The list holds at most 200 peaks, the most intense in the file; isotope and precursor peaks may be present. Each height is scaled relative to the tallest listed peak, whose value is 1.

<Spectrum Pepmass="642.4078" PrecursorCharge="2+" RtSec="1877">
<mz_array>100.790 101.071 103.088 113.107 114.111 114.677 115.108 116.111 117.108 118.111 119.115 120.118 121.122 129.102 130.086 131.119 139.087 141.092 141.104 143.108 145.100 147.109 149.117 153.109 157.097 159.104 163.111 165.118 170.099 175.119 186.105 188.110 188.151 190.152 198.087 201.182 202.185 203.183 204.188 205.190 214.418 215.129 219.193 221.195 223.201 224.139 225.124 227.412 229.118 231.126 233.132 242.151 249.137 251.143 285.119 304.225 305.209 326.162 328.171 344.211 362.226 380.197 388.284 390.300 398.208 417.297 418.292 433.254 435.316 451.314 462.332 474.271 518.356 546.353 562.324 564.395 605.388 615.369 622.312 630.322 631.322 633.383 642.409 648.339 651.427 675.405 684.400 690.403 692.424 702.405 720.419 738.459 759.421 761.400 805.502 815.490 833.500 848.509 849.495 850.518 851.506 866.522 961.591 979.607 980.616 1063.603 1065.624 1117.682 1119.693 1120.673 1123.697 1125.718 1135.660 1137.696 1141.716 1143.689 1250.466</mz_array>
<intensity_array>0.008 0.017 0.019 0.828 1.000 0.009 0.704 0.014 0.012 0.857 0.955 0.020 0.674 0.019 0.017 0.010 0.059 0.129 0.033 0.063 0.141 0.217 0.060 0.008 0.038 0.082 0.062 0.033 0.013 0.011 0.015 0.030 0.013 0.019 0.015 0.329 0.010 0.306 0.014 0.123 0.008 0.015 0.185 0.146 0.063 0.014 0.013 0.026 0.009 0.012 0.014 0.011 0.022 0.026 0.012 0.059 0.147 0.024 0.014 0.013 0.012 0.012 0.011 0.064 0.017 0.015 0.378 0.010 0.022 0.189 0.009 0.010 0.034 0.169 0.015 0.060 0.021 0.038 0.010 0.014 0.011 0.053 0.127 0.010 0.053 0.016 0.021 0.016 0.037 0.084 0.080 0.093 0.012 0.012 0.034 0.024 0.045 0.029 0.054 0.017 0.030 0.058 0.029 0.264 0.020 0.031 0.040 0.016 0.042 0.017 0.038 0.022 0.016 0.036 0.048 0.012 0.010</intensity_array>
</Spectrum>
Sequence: [iTRAQ8plex]-AGLSSLK[iTRAQ8plex]
ID confidence: likely
Precursor neutral mass: 1282.801 Da
Fragment matches: y1 +K[iTRAQ8plex] 451.31 | y2 +L 564.40 | y3 +S 651.43 | y4 +S 738.46 | b3 +[iTRAQ8plex]-AGL 546.35 | b4 +S 633.38 | b5 +S 720.42 | b6 +L 833.50 | b4-H2O 615.37 | b5-H2O 702.41 | b6-H2O 815.49 | a3 518.36 | a4 605.39 | a5 692.42 | a6 805.50 | precursor 2+ 642.41 | cleaved tag 305.21 | reporter ion 113.11 | reporter ion 114.11 | reporter ion 115.11 | reporter ion 116.11 | reporter ion 117.11 | reporter ion 118.11 | reporter ion 119.12 | reporter ion 120.12 | reporter ion 121.12

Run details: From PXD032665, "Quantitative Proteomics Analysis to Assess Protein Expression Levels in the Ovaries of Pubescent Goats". Species of origin: Capra hircus. Sample conditions: strain: Anhui white goat; material: ovary; itraq mix: prepubertal and pubertal ovaries. Proteolytic enzyme: trypsin. Run on Q Exactive HF.